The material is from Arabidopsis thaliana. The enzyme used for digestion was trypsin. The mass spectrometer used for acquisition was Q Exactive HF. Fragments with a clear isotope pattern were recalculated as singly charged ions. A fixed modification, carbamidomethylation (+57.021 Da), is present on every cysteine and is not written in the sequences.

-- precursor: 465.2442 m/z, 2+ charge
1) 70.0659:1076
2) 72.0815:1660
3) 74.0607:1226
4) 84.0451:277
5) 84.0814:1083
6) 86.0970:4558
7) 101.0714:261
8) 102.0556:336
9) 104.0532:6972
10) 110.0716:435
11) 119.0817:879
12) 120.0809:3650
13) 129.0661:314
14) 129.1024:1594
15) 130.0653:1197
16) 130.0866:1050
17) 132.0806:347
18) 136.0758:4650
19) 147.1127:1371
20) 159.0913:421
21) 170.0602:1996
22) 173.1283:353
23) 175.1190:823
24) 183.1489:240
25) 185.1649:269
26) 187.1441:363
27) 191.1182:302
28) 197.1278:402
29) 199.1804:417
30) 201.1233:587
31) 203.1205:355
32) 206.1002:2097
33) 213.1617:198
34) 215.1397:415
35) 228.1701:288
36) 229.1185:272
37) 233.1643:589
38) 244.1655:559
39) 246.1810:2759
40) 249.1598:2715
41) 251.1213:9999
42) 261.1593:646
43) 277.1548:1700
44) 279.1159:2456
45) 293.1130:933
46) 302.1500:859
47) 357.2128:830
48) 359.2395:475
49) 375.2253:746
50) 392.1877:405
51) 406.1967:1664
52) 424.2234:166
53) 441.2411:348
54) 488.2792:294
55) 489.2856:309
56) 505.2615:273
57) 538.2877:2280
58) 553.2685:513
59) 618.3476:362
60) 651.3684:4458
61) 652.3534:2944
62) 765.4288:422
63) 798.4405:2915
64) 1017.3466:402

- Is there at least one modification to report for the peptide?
  None to report.

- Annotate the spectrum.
  72.0815 → V immonium
84.0451 → E-H2O immonium
84.0814 → K-NH3 immonium
86.0970 → L/I immonium
102.0556 → E immonium
104.0532 → M immonium
120.0809 → F immonium
129.1024 → y1-H2O
130.0866 → y1-NH3
136.0758 → Y immonium
147.1127 → y1
201.1233 → int(EV-CO)
228.1701 → y2-H2O
229.1185 → int(EV)
233.1643 → int(FL-CO)
246.1810 → y2
249.1598 → int(LY-CO)
251.1213 → a2
261.1593 → int(FL)
277.1548 → int(LY)
279.1159 → b2
293.1130 → int(YE)
357.2128 → y3-H2O
375.2253 → y3
406.1967 → int(LYE)
424.2234 → int(FLY)
505.2615 → int(LYEV)
538.2877 → y4
553.2685 → int(FLYE)
651.3684 → y5
798.4405 → y6

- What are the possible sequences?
  MFLYEVK [99%]

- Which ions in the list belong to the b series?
  b2.

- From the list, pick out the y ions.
  y1, y2, y3, y4, y5 and y6.

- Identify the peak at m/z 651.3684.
  The ion observed at m/z 651.3684 is y5. It represents the last 5 residues (LYEVK), charge 1+.

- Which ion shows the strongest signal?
  The peak at m/z 251.1213 comes from a2, that is, the first 2 residues (MF), charge 1+, minus CO.